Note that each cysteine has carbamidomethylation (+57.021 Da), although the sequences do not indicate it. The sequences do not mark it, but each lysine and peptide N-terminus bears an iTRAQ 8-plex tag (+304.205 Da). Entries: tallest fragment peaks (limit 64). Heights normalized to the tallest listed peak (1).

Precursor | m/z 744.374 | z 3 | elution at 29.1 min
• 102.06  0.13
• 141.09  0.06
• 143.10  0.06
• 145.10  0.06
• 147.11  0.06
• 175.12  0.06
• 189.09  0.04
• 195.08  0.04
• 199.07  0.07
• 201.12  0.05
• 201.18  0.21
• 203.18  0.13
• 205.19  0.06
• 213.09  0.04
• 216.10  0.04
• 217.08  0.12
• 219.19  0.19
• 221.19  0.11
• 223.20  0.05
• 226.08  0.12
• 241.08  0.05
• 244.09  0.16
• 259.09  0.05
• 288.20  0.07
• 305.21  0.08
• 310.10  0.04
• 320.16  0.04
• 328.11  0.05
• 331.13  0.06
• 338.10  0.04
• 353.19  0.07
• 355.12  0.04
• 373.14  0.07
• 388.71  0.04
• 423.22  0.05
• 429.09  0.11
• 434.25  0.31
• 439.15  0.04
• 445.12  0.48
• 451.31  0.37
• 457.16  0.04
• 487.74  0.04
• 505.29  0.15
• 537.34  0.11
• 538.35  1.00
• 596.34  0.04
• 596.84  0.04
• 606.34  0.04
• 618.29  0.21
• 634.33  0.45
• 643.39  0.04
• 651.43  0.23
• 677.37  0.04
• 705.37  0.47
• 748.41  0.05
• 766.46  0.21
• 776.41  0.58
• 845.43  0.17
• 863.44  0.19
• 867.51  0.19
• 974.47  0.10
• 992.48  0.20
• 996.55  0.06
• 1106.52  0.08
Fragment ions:
- 451.31: y1 +K
- 538.35: y2 +S
- 651.43: y3 +I
- 766.46: y4 +D
- 867.51: y5 +T
- 996.55: y6 +E
- 434.25: b1 +E
- 505.29: b2 +A
- 634.33: b3 +E
- 705.37: b4 +A
- 776.41: b5 +A
- 863.44: b6 +S
- 992.48: b7 +E
- 1106.52: b8 +N
- 845.43: b6-H2O
- 974.47: b7-H2O
- 606.34: a3
- 677.37: a4
- 748.41: a5
- 189.09: int. SE-CO
- 199.07: int. SE-H2O
- 201.12: int. IS
- 216.10: int. EN-CO
- 217.08: int. SE
- 226.08: int. EN-H2O
- 241.08: int. EE-H2O
- 244.09: int. EN
- 259.09: int. EE
- 331.13: int. SEN
- 355.12: int. ENE-H2O
- 373.14: int. ENE
- 102.06: E immonium
- 305.21: whole tag
Suggested sequence: EAEAASENEETDISK
Est. probability: 99%
Modified residues: only the fixed ones; Elemental formula: C78[13C]14H151N23[15N]2O38; Matched intensity: 69%; Bonds covered: 14 of 14; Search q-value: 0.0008; Source protein: FRY like transcription coactivator (Fryl, D3ZQY4); Position in protein: 2986-3000

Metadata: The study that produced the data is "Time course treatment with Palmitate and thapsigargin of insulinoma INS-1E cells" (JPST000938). Organism of origin: Rattus rattus. Conditions of this sample: material: INS-1E insulinoma cells; strain: INS-1E. The sample was digested using trypsin. Instrument: LTQ Orbitrap Velos; fragmentation: HCD.